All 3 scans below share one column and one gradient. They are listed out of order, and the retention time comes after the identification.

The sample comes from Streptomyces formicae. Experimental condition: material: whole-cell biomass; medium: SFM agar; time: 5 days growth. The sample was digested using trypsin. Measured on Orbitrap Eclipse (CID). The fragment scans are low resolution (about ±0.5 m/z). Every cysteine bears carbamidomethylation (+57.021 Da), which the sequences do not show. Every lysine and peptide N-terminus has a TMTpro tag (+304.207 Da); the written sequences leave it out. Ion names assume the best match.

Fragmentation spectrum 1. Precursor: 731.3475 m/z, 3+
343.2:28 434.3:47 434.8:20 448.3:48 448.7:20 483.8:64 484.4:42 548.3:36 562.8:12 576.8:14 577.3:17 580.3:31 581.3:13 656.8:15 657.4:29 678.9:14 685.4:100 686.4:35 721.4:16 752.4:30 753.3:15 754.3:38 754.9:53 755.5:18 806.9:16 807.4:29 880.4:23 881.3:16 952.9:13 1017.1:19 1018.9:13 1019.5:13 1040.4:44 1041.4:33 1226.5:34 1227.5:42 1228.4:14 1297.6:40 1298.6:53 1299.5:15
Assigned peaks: b4 at 685.4; b7++ at 483.8; b6++ at 448.3; y9 at 1040.4; y11 at 1297.6; y13++ at 754.3; b3 at 548.3; b4 13C at 686.4; y10 at 1226.5; y9 13C at 1041.4; y5 at 580.3; y7 at 752.4; b4++ at 343.2; y8 or y15++ at 880.4; b12++ at 806.9; b9++ at 656.8; y7 13C at 753.3; b8++ at 576.8; y5 13C at 581.3; b14++ at 952.9
Proposed peptide: AGDHPIAWCQGDYQGGR
Match confidence: very strong, 99%
Not ruled out: none close
Recorded at 54.6 min

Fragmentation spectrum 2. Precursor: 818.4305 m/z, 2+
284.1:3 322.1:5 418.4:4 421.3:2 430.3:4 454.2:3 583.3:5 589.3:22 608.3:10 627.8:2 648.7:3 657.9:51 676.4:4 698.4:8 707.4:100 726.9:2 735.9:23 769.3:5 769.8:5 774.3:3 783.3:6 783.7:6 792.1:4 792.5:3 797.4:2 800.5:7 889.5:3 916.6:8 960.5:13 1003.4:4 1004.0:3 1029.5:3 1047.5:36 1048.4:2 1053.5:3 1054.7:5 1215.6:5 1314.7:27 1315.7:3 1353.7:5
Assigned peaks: b8 at 1047.5; b11 at 1314.7; y6 at 589.3; b7 at 960.5; b10 at 1215.6; y3 at 322.1; b1 at 418.4; y7 at 676.4; b6 at 889.5; b11 13C at 1315.7; b8-H2O at 1029.5; b8 13C at 1048.4; y4 at 421.3
Proposed peptide: LGPDSDASPAVVGF
Match confidence: very strong, 99%
Not ruled out: none close
Recorded at 86.0 min

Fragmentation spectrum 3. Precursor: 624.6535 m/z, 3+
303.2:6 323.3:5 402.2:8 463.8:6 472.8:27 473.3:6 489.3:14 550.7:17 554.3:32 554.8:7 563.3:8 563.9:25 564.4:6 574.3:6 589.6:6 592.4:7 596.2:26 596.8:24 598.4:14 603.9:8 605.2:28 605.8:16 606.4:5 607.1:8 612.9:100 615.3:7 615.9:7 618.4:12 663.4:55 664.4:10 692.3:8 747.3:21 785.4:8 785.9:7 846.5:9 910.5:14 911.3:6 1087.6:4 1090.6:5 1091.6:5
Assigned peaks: b4 at 663.4; b8-H2O++ at 554.3; y9++ at 605.2; b7-H2O++ at 472.8; y9-H2O++ at 596.2; y5 at 747.3; y6 at 910.5; y3 at 489.3; y4 at 618.4; b4 13C at 664.4; b10++ at 692.3; b8++ at 563.3; b11++ at 785.4; b3 at 592.4; b3-H2O at 574.3; y6 13C at 911.3; y2 at 303.2
Proposed peptide: VTSAPTTYEEWQR
Match confidence: very strong, 99%
Not ruled out: none close
Recorded at 63.0 min